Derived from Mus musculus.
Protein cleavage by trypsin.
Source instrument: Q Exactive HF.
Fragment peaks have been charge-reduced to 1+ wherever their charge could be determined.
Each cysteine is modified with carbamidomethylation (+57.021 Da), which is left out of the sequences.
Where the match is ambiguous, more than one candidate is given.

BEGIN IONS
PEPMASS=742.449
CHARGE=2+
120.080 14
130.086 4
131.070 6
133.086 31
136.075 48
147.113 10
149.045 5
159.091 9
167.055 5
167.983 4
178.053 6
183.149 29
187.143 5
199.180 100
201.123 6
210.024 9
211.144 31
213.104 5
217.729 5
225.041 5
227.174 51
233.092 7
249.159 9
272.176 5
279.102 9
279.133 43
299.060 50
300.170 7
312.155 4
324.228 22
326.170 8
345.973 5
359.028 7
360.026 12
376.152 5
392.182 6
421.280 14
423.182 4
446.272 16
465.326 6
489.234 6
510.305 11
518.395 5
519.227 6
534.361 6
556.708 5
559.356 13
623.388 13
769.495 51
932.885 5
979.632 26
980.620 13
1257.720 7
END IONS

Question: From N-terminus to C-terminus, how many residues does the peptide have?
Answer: Number of residues: 12.

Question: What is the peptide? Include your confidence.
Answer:
#1 ILYDPLPIIWLK - firm

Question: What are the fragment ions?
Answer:
y1-NH3	130.086
imm Y	136.075
y1	147.113
imm W	159.091
internal-PL-CO	183.149
a2	199.180
internal-PL	211.144
b2	227.174
internal-IW-CO	272.176
internal-IW	300.170
internal-LPI	324.228
internal-DPL	326.170
internal-YDP	376.152
internal-LYD	392.182
internal-PLPI	421.280
y3	446.272
internal-LYDP	489.234
internal-PIIW	510.305
internal-PLPII	534.361
y4	559.356
internal-PIIWL	623.388
y6	769.495
y8	979.632
y10	1257.720